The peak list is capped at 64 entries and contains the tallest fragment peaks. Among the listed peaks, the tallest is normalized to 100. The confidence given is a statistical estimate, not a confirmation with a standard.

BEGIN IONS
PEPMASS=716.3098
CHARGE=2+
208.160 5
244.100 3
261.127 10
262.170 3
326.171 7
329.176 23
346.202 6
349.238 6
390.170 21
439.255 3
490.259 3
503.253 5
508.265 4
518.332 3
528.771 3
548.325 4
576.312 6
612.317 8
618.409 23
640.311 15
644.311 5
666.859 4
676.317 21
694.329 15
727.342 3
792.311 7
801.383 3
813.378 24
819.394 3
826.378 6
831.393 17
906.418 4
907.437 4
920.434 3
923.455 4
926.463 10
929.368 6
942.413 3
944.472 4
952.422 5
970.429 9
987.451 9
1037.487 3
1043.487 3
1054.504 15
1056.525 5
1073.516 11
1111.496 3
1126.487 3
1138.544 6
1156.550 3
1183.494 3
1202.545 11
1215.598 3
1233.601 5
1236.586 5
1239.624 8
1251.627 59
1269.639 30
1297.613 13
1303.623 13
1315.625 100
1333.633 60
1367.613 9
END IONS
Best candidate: LM(ox)ELHGEGSSS(ph)GK(+4), 60%; LM(ox)ELHGEGSS(ph)SGK(+4), 30%; LM(ox)ELHGEGS(ph)SSGK(+4), 10%
Source protein: Small ribosomal subunit protein eS1 (RPS3A, P61247)
Position in protein: 228-240
Fragment ions, taking the likeliest candidate: 390.170 -> b3, 831.393 -> y9-H3PO4, 694.329 -> y8-H3PO4, 640.311 -> b5, 1073.516 -> y11-H3PO4, 261.127 -> b2, 970.429 -> b9, 612.317 -> a5, 792.311 -> y8, 326.171 -> b3-CH4SO, 826.378 -> b7, 576.312 -> b5-CH4SO, 929.368 -> y9, 503.253 -> b4, 952.422 -> b9-H2O, 208.160 -> y2, 944.472 -> y10-H3PO4, 508.265 -> y6-H3PO4, 819.394 -> b8-CH4SO, 439.255 -> b4-CH4SO, 1126.487 -> b11-H3PO4

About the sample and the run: Derived from Homo sapiens. Protease used: trypsin. The instrument in this experiment was Q Exactive HF-X. The peak lists were processed by MaxQuant, which moves fragments of known charge to their 1+ m/z.